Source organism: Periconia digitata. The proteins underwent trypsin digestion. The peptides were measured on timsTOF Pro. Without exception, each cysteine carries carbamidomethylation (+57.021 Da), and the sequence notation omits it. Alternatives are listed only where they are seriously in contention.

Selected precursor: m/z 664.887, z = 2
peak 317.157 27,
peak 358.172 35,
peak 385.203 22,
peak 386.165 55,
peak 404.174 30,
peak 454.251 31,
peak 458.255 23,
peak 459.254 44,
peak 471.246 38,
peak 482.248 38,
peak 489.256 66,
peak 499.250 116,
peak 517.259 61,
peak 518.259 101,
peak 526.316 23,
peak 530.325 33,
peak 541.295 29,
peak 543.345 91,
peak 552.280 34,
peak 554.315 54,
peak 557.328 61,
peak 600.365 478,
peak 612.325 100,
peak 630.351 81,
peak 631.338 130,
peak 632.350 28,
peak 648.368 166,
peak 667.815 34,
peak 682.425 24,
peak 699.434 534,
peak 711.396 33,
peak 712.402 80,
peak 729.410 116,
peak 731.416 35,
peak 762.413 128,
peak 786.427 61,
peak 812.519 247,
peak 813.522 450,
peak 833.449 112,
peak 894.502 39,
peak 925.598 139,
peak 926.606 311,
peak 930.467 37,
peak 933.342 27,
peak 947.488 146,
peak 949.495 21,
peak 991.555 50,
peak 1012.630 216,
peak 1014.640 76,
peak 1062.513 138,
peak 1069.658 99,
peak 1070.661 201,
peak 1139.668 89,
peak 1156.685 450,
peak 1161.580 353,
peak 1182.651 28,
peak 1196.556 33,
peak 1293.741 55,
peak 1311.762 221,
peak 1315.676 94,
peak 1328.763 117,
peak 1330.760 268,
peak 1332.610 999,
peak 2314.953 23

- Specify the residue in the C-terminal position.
  K (lysine).

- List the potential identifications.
  TASGSLIVGPSIVK
Reliability: very high, 99%

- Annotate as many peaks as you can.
  b5-H2O at 386.165 | b5 at 404.174 | b6-H2O at 499.250 | b6 at 517.259 | y5-NH3 at 526.316 | y5 at 543.345 | y6 at 600.365 | b7-H2O at 612.325 | y7 at 699.434 | b8-H2O at 711.396 | b8 at 729.410 | b9 at 786.427 | y8 at 812.519 | y9 at 925.598 | y10 at 1012.630 | y11 at 1069.658 | y12-NH3 at 1139.668 | y12 at 1156.685 | b13 at 1182.651 | precursor at 1328.763

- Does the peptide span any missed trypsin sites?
  Missed cleavages: none.

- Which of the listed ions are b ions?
  b5, b6, b8, b9 and b13.

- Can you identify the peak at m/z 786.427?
  For m/z 786.427, the assignment is b9: the first 9 residues (TASGSLIVG), charge 1+.

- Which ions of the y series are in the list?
  y5, y6, y7, y8, y9, y10, y11 and y12.